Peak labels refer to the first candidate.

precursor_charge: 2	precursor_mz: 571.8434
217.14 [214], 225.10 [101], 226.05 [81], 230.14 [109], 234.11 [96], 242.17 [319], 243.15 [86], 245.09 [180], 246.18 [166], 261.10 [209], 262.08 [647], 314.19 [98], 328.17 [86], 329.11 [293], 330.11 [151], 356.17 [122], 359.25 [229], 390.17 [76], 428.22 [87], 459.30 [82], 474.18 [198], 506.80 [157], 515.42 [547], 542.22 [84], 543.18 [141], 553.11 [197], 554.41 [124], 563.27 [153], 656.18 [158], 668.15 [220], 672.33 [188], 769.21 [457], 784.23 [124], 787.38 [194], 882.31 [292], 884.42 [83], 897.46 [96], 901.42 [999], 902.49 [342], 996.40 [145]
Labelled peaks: b2-NH3 = 225.10 | b2 = 242.17 | a3 = 328.17 | b3 = 356.17 | y3 = 359.25 | y4 = 474.18 | y9++ = 515.42 | y6 = 672.33 | b7 = 784.23 | y7 = 787.38 | y8-NH3 = 884.42 | b8 = 897.46 | y8 = 901.42 | y8 isotope = 902.49 | b9 = 996.40
Best hit: LKNDVVDLVK (almost certain)
Formula: C51H91N13O16
Theoretical neutral mass: 1141.6707 Da
Intensity explained: 45%
Bond coverage: 8 of 9
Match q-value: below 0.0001
Protein's organism: Bacillus subtilis
Precursor neutral mass: 1141.672 Da
Stretches of unproven order: none

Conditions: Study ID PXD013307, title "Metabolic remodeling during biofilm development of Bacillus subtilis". The sample comes from Bacillus subtilis subsp. subtilis NCIB 3610 = ATCC 6051 = DSM 10. The sample: strain: NCIB 3610; material: pellicle biofilm cells; time: 28 h. Protease for the digest: trypsin. MS/MS fragmentation: HCD. Fragment m/z values are accurate only to about 0.5.